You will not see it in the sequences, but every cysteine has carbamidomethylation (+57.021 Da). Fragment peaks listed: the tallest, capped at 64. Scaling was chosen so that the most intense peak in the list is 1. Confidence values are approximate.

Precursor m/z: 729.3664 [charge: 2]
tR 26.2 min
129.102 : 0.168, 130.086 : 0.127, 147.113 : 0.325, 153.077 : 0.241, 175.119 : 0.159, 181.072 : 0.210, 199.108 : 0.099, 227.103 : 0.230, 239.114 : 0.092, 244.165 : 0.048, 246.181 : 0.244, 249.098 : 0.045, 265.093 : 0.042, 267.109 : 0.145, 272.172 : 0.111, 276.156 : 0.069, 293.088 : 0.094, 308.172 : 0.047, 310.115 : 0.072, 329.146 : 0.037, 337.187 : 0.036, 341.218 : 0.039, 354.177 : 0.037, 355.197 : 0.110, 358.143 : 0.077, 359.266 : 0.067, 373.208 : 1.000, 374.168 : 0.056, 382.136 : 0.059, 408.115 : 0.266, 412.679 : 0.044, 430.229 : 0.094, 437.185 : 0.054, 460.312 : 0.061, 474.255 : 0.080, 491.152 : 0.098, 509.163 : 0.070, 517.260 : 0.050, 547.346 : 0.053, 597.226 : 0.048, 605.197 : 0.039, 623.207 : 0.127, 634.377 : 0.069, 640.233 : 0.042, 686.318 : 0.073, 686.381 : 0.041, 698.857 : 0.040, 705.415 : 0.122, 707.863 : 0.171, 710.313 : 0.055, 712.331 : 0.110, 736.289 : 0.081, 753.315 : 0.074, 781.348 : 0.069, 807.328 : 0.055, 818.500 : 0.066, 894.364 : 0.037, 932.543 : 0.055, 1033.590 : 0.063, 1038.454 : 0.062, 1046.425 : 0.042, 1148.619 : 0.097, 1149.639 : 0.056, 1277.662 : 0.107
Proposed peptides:
1) (+43.01)-HEDTNLASSTIVK (prob. 0.99)
Molecular formula: C60H100N18O24 | Precursor mass error: +1.7 ppm | Matched intensity: 39% | Bond coverage: 12 of 12 | Protein match: Beta-arrestin-2 (ARRB2, P32121) | Taxon: Homo sapiens
Peak assignments:
mz,ion
147.113,y1
246.181,y2
359.266,y3
460.312,y4
547.346,y5
634.377,y6
705.415,y7
818.500,y8
932.543,y9
1033.590,y10
1148.619,y11
1277.662,y12
181.072,b1
310.115,b2
640.233,b5
753.315,b6
412.679,b7^2+
129.102,y1-H2O
130.086,y1-NH3
623.207,b5-NH3
736.289,b6-NH3
807.328,b7-NH3
894.364,b8-NH3
153.077,a1

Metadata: Species sampled: Homo sapiens. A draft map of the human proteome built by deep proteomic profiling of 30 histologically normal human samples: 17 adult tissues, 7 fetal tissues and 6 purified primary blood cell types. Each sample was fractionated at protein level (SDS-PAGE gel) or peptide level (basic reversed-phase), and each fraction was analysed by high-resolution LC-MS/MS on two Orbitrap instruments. Proteins were cut into peptides with trypsin. Fragmented by HCD.